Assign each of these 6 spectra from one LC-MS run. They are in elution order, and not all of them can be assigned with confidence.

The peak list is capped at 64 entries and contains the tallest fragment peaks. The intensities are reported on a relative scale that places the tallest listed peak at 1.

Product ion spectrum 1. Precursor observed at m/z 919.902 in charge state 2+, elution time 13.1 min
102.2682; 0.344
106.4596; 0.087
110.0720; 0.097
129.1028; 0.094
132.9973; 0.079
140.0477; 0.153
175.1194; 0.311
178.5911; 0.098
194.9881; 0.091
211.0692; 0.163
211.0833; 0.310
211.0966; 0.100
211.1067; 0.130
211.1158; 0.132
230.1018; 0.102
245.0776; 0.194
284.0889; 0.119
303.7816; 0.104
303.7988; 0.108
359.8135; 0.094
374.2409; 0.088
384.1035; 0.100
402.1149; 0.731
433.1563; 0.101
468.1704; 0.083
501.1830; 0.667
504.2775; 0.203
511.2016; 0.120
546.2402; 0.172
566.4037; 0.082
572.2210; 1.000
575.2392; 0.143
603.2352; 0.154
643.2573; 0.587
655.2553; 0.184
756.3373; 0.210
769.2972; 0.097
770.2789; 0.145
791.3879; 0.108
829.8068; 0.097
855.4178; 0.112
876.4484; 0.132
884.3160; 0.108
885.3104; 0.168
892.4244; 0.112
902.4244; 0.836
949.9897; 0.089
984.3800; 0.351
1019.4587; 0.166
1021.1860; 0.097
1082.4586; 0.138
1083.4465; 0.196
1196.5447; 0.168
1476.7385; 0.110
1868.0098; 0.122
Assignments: -
Candidates: no reliable match

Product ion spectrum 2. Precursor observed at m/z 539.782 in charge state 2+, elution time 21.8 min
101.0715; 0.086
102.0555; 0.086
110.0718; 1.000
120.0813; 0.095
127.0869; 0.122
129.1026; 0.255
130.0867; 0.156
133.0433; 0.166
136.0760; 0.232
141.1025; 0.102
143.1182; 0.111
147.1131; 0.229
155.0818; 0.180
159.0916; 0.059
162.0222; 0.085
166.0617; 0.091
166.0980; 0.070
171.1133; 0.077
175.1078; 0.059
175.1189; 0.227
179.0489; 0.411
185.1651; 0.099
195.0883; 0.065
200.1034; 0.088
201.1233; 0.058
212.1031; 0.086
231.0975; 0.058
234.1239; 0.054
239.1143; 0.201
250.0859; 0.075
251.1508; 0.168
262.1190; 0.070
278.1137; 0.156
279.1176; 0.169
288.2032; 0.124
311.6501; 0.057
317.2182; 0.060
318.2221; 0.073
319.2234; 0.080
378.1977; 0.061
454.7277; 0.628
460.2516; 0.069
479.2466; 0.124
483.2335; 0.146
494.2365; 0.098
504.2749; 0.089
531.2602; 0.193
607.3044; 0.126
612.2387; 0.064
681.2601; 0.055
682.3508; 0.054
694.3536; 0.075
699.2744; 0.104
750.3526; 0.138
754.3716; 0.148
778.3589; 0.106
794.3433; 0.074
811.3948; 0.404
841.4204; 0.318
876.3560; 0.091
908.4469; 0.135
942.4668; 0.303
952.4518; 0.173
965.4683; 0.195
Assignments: 147.1131 y1, 378.1977 y4, 479.2466 y5, 607.3044 y6, 754.3716 y7, 811.3948 y8, 908.4469 y9, 454.7277 y9^2, 965.4683 y10, 483.2335 y10^2, 171.1133 b2, 129.1026 y1-18, 130.0867 y1-17, 143.1182 a2, 212.1031 internal-GPG, 101.0715 imm. Q, 120.0813 imm. F
Candidates:
1. IGPGFQTSGSK (confident)
Modified residues: none | Bonds covered: 8 of 10

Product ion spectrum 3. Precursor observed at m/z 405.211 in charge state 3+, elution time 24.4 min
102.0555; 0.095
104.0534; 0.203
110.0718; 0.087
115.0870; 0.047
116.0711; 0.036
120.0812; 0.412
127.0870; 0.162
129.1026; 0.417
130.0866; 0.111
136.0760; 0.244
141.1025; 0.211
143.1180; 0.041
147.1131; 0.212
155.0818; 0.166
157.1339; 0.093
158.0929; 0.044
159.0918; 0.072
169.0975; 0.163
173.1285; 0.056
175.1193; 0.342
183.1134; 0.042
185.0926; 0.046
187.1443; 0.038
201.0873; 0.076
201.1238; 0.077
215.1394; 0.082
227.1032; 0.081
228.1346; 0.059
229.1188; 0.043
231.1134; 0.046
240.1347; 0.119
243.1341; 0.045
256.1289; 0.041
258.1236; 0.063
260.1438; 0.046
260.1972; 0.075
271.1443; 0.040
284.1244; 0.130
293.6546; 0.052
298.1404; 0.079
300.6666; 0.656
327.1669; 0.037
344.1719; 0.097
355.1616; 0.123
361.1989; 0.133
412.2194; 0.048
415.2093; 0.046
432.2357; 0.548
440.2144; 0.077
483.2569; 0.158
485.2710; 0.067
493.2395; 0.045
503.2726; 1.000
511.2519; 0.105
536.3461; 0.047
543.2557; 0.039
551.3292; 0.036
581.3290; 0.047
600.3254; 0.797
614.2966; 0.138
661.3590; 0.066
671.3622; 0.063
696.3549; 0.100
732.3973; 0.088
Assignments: -
Candidates: unassigned

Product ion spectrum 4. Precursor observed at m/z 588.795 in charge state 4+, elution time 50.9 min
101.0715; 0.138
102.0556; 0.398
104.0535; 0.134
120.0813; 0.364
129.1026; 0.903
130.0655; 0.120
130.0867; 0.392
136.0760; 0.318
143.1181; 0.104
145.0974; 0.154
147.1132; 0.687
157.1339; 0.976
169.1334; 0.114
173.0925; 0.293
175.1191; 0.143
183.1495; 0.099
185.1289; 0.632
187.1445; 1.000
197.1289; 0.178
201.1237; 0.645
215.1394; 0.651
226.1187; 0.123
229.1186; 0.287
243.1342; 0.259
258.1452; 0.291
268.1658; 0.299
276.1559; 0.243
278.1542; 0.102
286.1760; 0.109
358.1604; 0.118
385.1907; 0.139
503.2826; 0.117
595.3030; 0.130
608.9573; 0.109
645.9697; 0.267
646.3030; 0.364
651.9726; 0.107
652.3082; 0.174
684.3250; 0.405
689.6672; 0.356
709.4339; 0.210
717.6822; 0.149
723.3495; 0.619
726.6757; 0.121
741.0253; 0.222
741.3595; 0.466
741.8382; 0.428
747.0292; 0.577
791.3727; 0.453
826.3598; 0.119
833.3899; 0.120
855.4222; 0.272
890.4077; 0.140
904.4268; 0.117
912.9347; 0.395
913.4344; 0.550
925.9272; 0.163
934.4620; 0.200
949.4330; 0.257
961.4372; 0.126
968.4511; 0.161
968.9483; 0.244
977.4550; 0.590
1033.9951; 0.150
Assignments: 147.1132 y1, 276.1559 y2, 503.2826 y4, 684.3250 y11^2, 741.8382 y12^2, 791.3727 y13^2, 855.4222 y14^2, 912.9347 y15^2, 608.9573 y15^3, 977.4550 y16^2, 651.9726 y16^3, 1033.9951 y17^2, 689.6672 y17^3, 723.3495 y18^3, 747.0292 y19^3, 185.1289 b2, 286.1760 b3, 129.1026 y1-18, 130.0867 y1-17, 258.1452 y2-18, 904.4268 y15-17^2, 968.4511 y16-18^2, 968.9483 y16-17^2, 268.1658 b3-18, 157.1339 a2, 145.0974 internal-AT-28, 173.0925 internal-AT, 187.1445 internal-TL-28, 197.1289 internal-TL-18, 215.1394 internal-TL, 243.1342 internal-LE, 358.1604 internal-LED, 102.0556 imm. E, 136.0760 imm. Y, 652.3082 y16^3 13C, 913.4344 y15^2 13C
Candidates:
1. IATLEDKVDSYREEAENLEK (confident)
Modified residues: none | Bonds covered: 12 of 19

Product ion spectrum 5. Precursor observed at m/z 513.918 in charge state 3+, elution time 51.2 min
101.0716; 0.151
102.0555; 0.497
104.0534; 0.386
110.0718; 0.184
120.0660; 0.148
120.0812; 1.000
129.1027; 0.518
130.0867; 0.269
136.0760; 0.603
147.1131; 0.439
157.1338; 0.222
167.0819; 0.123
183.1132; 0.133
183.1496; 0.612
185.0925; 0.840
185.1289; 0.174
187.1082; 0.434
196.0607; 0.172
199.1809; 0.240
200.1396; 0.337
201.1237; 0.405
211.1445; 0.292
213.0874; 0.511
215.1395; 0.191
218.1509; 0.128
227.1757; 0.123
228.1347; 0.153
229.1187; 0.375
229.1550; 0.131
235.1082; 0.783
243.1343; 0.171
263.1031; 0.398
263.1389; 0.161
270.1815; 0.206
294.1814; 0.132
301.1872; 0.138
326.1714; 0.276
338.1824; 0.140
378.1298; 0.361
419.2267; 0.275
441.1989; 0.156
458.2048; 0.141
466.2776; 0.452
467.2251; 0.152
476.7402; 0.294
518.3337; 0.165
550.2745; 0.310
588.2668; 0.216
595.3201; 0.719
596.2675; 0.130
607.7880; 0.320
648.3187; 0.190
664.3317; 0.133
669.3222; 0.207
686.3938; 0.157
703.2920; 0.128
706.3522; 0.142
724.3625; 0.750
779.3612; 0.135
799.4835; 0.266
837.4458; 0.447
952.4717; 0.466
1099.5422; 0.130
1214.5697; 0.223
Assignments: -
Candidates: no peptide assigned

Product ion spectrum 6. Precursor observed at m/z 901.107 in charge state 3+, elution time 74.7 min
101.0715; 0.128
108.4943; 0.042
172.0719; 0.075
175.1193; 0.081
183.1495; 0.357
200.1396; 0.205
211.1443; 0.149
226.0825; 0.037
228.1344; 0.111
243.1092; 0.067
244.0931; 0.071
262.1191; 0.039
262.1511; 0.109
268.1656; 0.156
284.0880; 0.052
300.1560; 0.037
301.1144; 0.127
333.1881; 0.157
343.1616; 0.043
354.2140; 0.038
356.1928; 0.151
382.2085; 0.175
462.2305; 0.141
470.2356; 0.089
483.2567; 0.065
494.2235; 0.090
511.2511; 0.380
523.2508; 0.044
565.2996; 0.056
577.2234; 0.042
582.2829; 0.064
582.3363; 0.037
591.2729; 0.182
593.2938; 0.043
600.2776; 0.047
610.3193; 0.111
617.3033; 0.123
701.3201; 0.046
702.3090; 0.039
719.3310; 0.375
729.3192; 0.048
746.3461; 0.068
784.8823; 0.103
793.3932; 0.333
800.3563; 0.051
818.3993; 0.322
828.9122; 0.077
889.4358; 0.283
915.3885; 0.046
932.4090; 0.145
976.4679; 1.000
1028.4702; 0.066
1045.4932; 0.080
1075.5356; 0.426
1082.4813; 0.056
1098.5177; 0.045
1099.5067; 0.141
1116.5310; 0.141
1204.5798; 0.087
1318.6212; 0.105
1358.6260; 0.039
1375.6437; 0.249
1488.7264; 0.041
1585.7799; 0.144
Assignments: 175.1193 y1, 262.1511 y2, 333.1881 y3, 462.2305 y4, 591.2729 y5, 719.3310 y6, 818.3993 y7, 889.4358 y8, 976.4679 y9, 1075.5356 y10, 1204.5798 y11, 1318.6212 y12, 1375.6437 y13, 1488.7264 y14, 1585.7799 y15, 793.3932 y15^2, 828.9122 y16^2, 228.1344 b2, 356.1928 b3, 470.2356 b4, 617.3033 b5, 746.3461 b6, 932.4090 b8, 1045.4932 b9, 1116.5310 b10, 701.3201 y6-18, 702.3090 y6-17, 1358.6260 y13-17, 784.8823 y15-17^2, 600.2776 b5-17, 729.3192 b6-17, 800.3563 b7-17, 915.3885 b8-17, 1028.4702 b9-17, 1098.5177 b10-18, 1099.5067 b10-17, 200.1396 a2, 172.0719 internal-GN, 183.1495 internal-PI-28, 211.1443 internal-PI, 226.0825 internal-NE-18, 243.1092 internal-QN, 244.0931 internal-NE, 262.1191 internal-NF, 268.1656 internal-PIG, 300.1560 internal-ADL, 301.1144 internal-GNE, 343.1616 internal-NEV, 382.2085 internal-PIGN, 511.2511 internal-PIGNE, 610.3193 internal-PIGNEV, 101.0715 imm. Q
Candidates:
1. NLQNFEADLAPIGNEVSAVQEEASR (confident)
Modified residues: none | Bonds covered: 22 of 24

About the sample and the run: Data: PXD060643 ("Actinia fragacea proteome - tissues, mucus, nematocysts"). The sample derives from Actinia fragacea. Recorded for this sample: extract: SDT buffer protein extract, trypsin digest. The digest was prepared with trypsin. Run on Q Exactive HF, fragmented with HCD.